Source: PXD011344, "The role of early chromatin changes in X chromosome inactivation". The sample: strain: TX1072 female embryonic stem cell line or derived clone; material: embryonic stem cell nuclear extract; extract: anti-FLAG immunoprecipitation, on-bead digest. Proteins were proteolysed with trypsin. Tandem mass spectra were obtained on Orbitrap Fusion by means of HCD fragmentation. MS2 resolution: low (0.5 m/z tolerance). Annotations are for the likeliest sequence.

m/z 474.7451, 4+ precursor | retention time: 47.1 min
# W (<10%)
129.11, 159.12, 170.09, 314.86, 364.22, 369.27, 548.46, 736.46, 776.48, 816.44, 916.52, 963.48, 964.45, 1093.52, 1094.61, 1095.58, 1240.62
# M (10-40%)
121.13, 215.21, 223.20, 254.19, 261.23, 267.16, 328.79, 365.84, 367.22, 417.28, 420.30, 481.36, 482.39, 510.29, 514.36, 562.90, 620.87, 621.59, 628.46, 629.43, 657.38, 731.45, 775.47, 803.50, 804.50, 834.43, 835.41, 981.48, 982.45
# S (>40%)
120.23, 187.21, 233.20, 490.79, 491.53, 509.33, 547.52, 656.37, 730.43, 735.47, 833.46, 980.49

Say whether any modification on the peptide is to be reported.
None to report.

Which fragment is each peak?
[(514.36, "y4"), (730.43, "y6"), (365.84, "y6^2+"), (833.46, "y7"), (417.28, "y7^2+"), (980.49, "y8"), (490.79, "y8^2+"), (1093.52, "y9"), (547.52, "y9^2+"), (1240.62, "y10"), (620.87, "y10^2+"), (254.19, "b2"), (509.33, "b5"), (656.37, "b6"), (328.79, "b6^2+"), (803.50, "b7"), (916.52, "b8"), (816.44, "y7-NH3"), (963.48, "y8-NH3"), (420.30, "b4-H2O"), (628.46, "a6"), (775.47, "a7"), (120.23, "Imm-F"), (510.29, "b5 isotope"), (657.38, "b6 isotope"), (731.45, "y6 isotope"), (804.50, "b7 isotope"), (834.43, "y7 isotope"), (964.45, "y8-NH3 isotope"), (981.48, "y8 isotope"), (1094.61, "y9 isotope")]

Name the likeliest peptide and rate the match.
RPPSAFFLFCSENRPK
Est. probability: 99%

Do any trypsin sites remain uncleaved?
No site was missed.

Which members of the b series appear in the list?
b2, b5, b6, b7 and b8.

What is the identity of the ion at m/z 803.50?
m/z 803.50 corresponds to b7, i.e. the first 7 residues (RPPSAFF), charge 1+.

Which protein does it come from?
High mobility group protein B2 (Hmgb2, P30681), residues 97 to 112.